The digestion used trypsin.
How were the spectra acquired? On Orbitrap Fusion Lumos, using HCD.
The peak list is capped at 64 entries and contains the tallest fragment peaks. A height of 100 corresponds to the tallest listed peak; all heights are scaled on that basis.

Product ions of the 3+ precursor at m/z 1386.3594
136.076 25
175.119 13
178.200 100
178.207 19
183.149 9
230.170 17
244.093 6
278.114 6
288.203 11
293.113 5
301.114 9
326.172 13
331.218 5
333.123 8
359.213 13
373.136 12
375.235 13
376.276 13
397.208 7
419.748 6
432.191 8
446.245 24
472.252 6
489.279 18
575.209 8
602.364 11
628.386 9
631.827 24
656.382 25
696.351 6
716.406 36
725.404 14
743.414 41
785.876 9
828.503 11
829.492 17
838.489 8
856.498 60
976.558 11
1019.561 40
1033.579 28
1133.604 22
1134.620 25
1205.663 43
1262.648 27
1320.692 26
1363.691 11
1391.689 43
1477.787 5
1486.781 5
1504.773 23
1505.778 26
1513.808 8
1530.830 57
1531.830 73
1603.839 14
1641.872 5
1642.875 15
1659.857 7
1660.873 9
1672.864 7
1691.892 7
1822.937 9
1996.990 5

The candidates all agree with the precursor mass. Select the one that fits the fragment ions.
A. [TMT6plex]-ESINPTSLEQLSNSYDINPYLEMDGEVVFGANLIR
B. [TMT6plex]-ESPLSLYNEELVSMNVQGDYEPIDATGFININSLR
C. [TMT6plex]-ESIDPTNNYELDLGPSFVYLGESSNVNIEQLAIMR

B, [TMT6plex]-ESPLSLYNEELVSMNVQGDYEPIDATGFININSLR. Ion types: b and y; matched: 5 for A, 26 for B and 4 for C.

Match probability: 99%
Assigned peaks:
| m/z | ion |
|---|---|
| 1531.830 | y14 isotope |
| 856.498 | b6 |
| 1530.830 | y14 |
| 1205.663 | y11 |
| 1391.689 | b10 |
| 743.414 | b5 |
| 1019.561 | b7 |
| 716.406 | y6 |
| 1033.579 | y9 |
| 1262.648 | b9 |
| 1320.692 | y12 |
| 1505.778 | b11 isotope |
| 656.382 | b4 |
| 1134.620 | y10 |
| 136.076 | imm. Y |
| 446.245 | b2 |
| 1504.773 | b11 |
| 1133.604 | b8 |
| 489.279 | y4 |
| 829.492 | y7 |
| 230.170 | whole tag |
| 725.404 | b5-H2O |
| 1603.839 | b12 |
| 326.172 | internal-PID |
| 175.119 | y1 |
| 359.213 | b1 |
| 375.235 | y3 |
| 373.136 | internal-NEE |
| 828.503 | a6 |
| 602.364 | y5 |
| 1363.691 | a10 |
| 976.558 | y8 |
| 288.203 | y2 |
| 1660.873 | y15 isotope |
| 628.386 | a4 |
| 1822.937 | y16 |
| 301.114 | internal-QGD |
| 838.489 | b6-H2O |
| 333.123 | internal-SMN |
| 432.191 | internal-VSMN |
| 1513.808 | y14-NH3 |
| 397.208 | internal-PIDA |
| 1672.864 | b13-H2O |
| 1659.857 | y15 |
| 472.252 | y4-NH3 |
| 278.114 | internal-YN |
| 244.093 | internal-NE |
| 293.113 | internal-YE |
| 331.218 | a1 |
| 1641.872 | y15-H2O |